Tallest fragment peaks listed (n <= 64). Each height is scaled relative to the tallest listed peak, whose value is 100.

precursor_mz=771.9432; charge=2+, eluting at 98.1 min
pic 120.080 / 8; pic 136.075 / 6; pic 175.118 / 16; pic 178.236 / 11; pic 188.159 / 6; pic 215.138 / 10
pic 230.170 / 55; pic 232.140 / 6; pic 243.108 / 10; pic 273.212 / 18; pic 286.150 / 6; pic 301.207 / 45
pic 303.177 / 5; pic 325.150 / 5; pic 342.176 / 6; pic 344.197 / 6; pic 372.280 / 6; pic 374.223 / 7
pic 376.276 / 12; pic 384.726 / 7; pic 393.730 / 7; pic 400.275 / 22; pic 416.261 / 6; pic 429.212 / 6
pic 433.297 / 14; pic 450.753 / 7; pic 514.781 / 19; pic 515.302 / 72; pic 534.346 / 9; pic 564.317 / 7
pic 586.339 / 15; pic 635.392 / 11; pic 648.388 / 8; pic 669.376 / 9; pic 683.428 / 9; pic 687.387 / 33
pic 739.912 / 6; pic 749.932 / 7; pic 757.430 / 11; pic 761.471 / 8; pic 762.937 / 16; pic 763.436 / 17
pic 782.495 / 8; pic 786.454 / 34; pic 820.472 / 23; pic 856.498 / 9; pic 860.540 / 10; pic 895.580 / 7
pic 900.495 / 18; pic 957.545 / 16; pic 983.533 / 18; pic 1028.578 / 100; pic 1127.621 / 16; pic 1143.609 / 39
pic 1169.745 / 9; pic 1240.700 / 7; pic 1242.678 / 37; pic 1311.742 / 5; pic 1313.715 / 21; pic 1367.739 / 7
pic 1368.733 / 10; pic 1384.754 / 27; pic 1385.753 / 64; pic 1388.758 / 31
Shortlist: {"(+229.16)-AVDATVNQVLAGR": "99%"}
Molecular formula: C63[13C]4H116N19[15N]O21
Bond coverage: 11 of 12
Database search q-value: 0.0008
Protein: Protein disulfide-isomerase A6 (PDIA6, A0ABI7X3W3)
Species: Felis catus
Observed mass: 1541.872 Da
Peptide ends: one end was not made by the enzyme
Stretches of unproven order: Q8-V9
Labelled peaks: 175.118: y1, 232.140: y2, 303.177: y3, 416.261: y4, 757.430: y7, 856.498: y8, 957.545: y9, 1028.578: y10, 1143.609: y11, 1242.678: y12, 301.207: b1, 400.275: b2, 515.302: b3, 586.339: b4, 687.387: b5, 786.454: b6, 900.495: b7, 1127.621: b9, 1240.700: b10, 1311.742: b11, 286.150: y3-NH3, 669.376: b5-H2O, 273.212: a1, 372.280: a2, 762.937: precursor-H2O++, 763.436: precursor-NH3++, 243.108: internal NQ, 342.176: internal VNQ, 230.170: tag ion

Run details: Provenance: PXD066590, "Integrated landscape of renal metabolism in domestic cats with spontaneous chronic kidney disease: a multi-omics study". Material from Felis catus was analysed. Conditions of this sample: material: kidney cortex. Enzyme used for proteolysis: trypsin. For these measurements the instrument was Orbitrap Fusion Lumos.